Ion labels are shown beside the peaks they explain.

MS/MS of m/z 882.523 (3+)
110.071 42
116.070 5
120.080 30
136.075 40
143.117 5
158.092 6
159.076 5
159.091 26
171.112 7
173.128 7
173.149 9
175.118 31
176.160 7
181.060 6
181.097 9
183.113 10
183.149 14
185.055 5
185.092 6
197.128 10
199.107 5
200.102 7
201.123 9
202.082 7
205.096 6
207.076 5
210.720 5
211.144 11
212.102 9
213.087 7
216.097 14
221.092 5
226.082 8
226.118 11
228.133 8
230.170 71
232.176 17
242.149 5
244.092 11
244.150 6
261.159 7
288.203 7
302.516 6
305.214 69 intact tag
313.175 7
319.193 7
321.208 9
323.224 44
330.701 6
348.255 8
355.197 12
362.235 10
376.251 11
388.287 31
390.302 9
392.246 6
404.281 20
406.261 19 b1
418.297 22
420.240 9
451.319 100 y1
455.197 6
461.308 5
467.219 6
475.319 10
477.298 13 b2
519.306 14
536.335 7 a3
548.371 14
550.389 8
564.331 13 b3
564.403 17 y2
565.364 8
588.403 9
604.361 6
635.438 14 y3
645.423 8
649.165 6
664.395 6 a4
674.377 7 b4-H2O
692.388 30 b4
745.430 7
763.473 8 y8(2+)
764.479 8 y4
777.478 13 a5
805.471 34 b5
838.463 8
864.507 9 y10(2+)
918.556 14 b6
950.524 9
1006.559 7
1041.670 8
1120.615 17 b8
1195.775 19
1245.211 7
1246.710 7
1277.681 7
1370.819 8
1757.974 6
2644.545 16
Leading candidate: [+304.2071]-TASQLLSDLTDK[+304.2071]EALK[+304.2071] [very high, 99%]
Modified residues: a TMTpro tag on the N-terminus, a TMTpro tag on K12 and a TMTpro tag on K16; Elemental formula: C98[13C]21H204N22[15N]6O37; Share of listed intensity explained: 30%; Backbone bonds with an ion: 11 of 15; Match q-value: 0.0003; Protein match: DNA repair protein RAD50 (Rad50, P70388); Protein positions: 410-425; Species: Mus musculus; Order not fixed by the main ion series: S7-D8, L9-K12

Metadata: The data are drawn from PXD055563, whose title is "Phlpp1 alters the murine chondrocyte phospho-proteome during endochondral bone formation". Species of origin: Mus musculus. Recorded for this sample: material: chondrocytes; extract: total protein (unenriched); fraction: 10. The proteins were cleaved with trypsin. The instrument was Orbitrap Fusion Lumos.